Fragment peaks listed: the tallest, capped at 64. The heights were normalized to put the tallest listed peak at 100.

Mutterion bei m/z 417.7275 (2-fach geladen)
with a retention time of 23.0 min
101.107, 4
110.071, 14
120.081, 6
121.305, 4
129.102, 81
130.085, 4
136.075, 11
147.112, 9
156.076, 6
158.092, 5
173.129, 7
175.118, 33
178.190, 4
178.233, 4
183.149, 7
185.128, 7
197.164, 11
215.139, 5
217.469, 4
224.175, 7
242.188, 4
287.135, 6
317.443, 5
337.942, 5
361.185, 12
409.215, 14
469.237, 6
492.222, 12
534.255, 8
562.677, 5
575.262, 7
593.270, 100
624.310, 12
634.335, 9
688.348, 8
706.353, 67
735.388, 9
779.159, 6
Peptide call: KLTGMER (moderate, 80%)
Neutral mass: 833.440 Da
Explained peaks: a1 101.11 | y1-NH3 158.09 | y1 175.12 | internal LT 215.14 | b2-H2O 224.18 | b2 242.19 | y2-NH3 287.14 | prec-NH3 2+ 409.22 | y4 492.22 | y5-H2O 575.26 | y5 593.27 | y6-H2O 688.35 | y6 706.35

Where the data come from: The analysed material came from Homo sapiens. Label-free quantitative proteomics of organelle (mitochondria)-enriched fractions of retinal pigment epithelium from human donor eyes, comparing donors without AMD (Minnesota Grading System stage 1) with donors with early AMD (stage 2). The aim is to find dysregulation of the RPE mitochondrial proteome during the transition from healthy aging to early AMD. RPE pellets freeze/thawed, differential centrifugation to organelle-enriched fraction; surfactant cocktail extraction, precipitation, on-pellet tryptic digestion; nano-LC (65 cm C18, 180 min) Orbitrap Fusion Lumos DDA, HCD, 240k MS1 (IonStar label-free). The sample: material: retinal pigment epithelium, organelle-enriched fraction; clinical group: no AMD (Minnesota Grading System stage 1). Digest: trypsin. Recorded on Orbitrap Fusion Lumos.